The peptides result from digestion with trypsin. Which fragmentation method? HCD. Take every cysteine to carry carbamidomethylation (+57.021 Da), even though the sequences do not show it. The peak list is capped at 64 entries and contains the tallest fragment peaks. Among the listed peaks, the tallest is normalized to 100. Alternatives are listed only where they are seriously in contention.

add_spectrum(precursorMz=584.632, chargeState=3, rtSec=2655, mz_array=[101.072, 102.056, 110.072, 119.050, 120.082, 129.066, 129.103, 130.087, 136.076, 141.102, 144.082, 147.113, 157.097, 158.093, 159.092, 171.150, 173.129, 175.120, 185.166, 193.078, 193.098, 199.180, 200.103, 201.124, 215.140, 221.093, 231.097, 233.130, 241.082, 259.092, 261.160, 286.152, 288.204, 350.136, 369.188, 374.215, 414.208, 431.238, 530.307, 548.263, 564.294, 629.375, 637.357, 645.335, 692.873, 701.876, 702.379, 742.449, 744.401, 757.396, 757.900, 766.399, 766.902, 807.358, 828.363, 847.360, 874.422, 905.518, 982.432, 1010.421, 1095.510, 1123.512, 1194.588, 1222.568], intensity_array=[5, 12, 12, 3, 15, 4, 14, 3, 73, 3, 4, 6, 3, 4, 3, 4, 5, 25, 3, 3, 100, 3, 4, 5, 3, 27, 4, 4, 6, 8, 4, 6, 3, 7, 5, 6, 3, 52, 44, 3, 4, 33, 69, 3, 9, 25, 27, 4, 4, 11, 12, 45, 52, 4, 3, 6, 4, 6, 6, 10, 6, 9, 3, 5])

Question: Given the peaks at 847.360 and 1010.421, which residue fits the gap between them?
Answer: Between the peaks lies a gap of 163.061, matching tyrosine (Y), for which the residue mass is 163.063.

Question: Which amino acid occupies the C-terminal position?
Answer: That is arginine (R).

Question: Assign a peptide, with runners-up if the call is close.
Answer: GYEEPDRYIVVGAQR
Reliability: firm

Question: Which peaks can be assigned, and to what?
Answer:
* 193.098 = a2
* 136.076 = immonium Y
* 637.357 = y11^2
* 431.238 = y4
* 766.902 = y13^2 isotope
* 766.399 = y13^2
* 530.307 = y5
* 629.375 = y6
* 221.093 = b2
* 702.379 = y12^2 isotope
* 175.120 = y1
* 701.876 = y12^2
* 129.103 = VG-CO internal
* 757.900 = y13-H2O^2 isotope
* 102.056 = immonium E
* 757.396 = y13-H2O^2
* 1010.421 = b8
* 692.873 = y12-H2O^2
* 1123.512 = b9
* 259.092 = EE internal
* 350.136 = b3
* 241.082 = EE-H2O internal
* 286.152 = y2-NH3
* 905.518 = y8
* 982.432 = a8
* 374.215 = y3
* 847.360 = b7
* 1095.510 = a9
* 1222.568 = b10
* 369.188 = PDR internal
* 101.072 = immonium Q
* 129.066 = GA internal
* 158.093 = y1-NH3
* 200.103 = AQ internal
* 231.097 = EE-CO internal
* 157.097 = VG internal
* 645.335 = PDRYI internal
* 414.208 = y4-NH3
* 1194.588 = a10

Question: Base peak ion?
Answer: mz=193.098; ion=a2; description=the first 2 residues (GY), charge 1+, minus CO

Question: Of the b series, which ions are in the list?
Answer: b2, b3, b7, b8, b9 and b10.

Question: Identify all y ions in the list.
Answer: y1, y3, y4, y5, y6, y8, y11, y12 and y13.